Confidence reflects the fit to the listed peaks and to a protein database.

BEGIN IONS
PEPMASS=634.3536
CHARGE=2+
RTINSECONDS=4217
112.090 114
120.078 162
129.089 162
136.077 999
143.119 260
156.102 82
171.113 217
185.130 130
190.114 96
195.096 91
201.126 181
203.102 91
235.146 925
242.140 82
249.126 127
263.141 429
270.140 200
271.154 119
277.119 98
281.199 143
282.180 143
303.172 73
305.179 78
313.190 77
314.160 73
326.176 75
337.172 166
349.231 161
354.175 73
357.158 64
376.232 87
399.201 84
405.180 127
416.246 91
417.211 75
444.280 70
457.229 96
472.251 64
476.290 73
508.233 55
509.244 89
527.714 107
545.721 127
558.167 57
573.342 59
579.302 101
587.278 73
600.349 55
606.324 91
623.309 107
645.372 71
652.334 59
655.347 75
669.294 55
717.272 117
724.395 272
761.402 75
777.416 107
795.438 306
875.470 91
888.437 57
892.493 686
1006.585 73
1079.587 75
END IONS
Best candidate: VYIPATFSTLR
Probability: 99%
Alternatives: -
Modifications: none
Chemical formula: C60H94N14O16
Monoisotopic mass: 1266.6972 Da
Mass error: -3.6 ppm
Protein match: Uncharacterized protein (Cgl0762, Q8NSB4)
Organism: Corynebacterium glutamicum
Observed mass: 1266.693 Da
Fragment annotation: imm(F) at 120.08 | imm(Y) at 136.08 | a2 at 235.15 | int TF at 249.13 | b2 at 263.14 | y5-18^2 at 303.17 | b3 at 376.23 | y4 at 476.29 | y5-17 at 606.32 | b6 at 645.37 | y6 at 724.40 | y7-18 at 777.42 | y7 at 795.44 | y8-17 at 875.47 | y8 at 892.49

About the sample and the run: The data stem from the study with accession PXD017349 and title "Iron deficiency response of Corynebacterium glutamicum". The sample was taken from Corynebacterium glutamicum ATCC 13032. Sample details: strain: ATCC 13032; genotype: wild type; material: cells; medium: glucose minimal medium; time: late exponential phase; treatment: regular iron; dose: 36 µM iron. The digesting enzyme was trypsin. Mass spectrometer: TripleTOF 6600.